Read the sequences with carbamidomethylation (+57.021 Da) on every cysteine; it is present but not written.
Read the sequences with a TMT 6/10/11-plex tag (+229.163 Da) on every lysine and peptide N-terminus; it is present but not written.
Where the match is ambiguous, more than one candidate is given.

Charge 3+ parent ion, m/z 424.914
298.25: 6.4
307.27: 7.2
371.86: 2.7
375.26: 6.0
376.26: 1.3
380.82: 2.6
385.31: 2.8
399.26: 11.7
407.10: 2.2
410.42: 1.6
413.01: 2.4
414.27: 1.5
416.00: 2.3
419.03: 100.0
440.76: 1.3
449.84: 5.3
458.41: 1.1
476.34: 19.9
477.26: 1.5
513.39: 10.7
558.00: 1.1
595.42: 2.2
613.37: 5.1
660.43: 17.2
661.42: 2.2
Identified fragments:
m/z 375.26: y3 +LSR
m/z 476.34: y4 +T
m/z 613.37: y5 +H
m/z 307.27: y5^2
m/z 380.82: y6^2 +F
m/z 414.27: b2 +PS
m/z 513.39: b3 +V
m/z 660.43: b4 +F
m/z 399.26: b5^2 +H
m/z 449.84: b6^2 +T
m/z 298.25: y5-H2O^2
m/z 419.03: p-H2O^3
m/z 376.26: y3 isotope
m/z 477.26: y4 isotope
m/z 661.42: b4 isotope
Peptide: PSVFHTLSR
ID confidence: near certain
Could also be: -
Mods: only the fixed ones | Monoisotopic mass: 1271.7189 Da | Matched intensity: 91% | Bond coverage: 5 of 8 | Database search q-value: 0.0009 | Protein: DNA ligase 4 (LIG4, P49917) | Residues: 497-505 | Species: Homo sapiens | Observed mass: 1271.720 Da | Order not shown by the fragments: P1-S2, L7-R9

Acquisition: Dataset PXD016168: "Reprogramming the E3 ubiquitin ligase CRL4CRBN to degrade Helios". Biological source: Homo sapiens. The sample: run type: fraction series; strain: Jurkat; material: cells; health: T-cell acute lymphoblastic leukemia cell line; time: 4 hours; tmt channels: vehicle (DMSO) x3, ALV1 1 µM, ALV2 1 µM; fraction: 21. Protein cleavage by trypsin. Fragment spectra were generated by CID and measured on Orbitrap Fusion Lumos. Fragment masses are of low resolution, good to about 0.5 m/z.